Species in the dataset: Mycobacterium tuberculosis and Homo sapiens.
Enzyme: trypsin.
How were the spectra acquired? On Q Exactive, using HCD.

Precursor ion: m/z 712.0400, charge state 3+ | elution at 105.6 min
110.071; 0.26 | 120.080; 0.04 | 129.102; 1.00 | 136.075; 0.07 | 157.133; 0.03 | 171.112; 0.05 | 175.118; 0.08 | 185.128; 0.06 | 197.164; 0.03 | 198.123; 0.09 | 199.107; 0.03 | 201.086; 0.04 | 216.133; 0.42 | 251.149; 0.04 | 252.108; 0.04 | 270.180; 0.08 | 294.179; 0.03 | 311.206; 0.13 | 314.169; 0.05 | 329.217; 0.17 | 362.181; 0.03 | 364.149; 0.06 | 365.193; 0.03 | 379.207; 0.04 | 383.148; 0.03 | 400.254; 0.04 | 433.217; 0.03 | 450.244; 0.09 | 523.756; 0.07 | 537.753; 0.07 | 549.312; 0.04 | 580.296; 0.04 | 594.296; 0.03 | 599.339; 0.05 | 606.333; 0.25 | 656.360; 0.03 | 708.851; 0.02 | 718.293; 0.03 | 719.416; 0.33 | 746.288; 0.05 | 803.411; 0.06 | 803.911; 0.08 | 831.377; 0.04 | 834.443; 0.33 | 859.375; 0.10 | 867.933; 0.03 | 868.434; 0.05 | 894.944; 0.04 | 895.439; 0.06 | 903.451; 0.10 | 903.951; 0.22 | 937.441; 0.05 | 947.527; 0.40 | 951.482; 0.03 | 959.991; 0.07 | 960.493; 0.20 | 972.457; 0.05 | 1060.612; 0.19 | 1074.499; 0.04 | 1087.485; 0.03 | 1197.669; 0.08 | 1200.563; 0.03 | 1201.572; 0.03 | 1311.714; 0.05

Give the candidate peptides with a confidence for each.
1. SKIAEYMNHLIDIGVAGFR	very strong

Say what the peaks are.
110.071  H immonium
120.080  F immonium
136.075  Y immonium
157.133  int IA-CO
171.112  int IG
175.118  y1
185.128  int IA
198.123  b2-H2O
199.107  b2-NH3
201.086  int AE
216.133  b2
251.149  int HL
252.108  int NH
270.180  int IGV
311.206  b3-H2O
314.169  int IAE
329.217  b3
362.181  y3-NH3
364.149  int AEY
365.193  int NHL
379.207  y3
383.148  int MNH
400.254  b4
433.217  y4-NH3
450.244  y4
537.753  b9++
549.312  y5
594.296  b10++
599.339  y11++
606.333  y6
656.360  y12++
719.416  y7
803.411  y14++
803.911  y14++ isotope
834.443  y8
867.933  y15++
868.434  y15++ isotope
894.944  y16-NH3++
895.439  y16-NH3++ isotope
903.451  y16++
937.441  b8
947.527  y9
951.482  y17-NH3++
959.991  y17++
1060.612  y10
1074.499  b9
1197.669  y11
1311.714  y12

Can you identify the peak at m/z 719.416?
That's y7 at m/z 719.416, in other words the last 7 residues (IGVAGFR), charge 1+.

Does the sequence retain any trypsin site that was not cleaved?
The missed-cleavage count is 1, with no cut after K2.

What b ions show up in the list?
b2, b3, b4, b8, b9 and b10.

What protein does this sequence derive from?
Pancreatic alpha-amylase (AMY2A, P04746, Homo sapiens), residues 192 to 210; the same sequence is also encoded elsewhere (other genes: 2).